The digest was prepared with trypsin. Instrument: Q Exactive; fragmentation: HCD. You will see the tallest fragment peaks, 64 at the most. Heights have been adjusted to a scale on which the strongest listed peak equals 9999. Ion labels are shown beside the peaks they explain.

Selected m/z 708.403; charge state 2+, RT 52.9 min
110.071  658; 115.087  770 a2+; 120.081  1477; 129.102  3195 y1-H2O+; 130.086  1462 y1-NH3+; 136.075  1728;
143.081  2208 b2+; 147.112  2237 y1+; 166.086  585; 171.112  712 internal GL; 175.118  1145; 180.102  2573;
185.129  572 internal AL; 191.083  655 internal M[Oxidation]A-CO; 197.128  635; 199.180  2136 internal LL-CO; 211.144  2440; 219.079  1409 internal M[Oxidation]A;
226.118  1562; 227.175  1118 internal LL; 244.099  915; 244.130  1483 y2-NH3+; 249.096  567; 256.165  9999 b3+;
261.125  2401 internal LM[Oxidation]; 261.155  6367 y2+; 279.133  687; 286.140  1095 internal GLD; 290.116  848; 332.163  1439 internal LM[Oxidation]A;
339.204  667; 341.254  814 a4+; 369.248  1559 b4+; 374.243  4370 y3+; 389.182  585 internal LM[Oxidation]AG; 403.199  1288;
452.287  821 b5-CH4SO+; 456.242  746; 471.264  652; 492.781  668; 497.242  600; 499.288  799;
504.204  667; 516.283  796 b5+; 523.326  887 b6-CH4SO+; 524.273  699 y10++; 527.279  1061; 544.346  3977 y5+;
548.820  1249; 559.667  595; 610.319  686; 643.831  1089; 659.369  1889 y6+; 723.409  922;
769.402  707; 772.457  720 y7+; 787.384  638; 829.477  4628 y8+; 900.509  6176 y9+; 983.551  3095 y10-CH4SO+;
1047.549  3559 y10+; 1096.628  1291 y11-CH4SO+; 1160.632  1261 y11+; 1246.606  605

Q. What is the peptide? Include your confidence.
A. AALLM[Oxidation]AGLDGIINK [99%]

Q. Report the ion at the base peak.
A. The signal at m/z 256.165 is annotated b3+: the first 3 residues (AAL), charge 1+.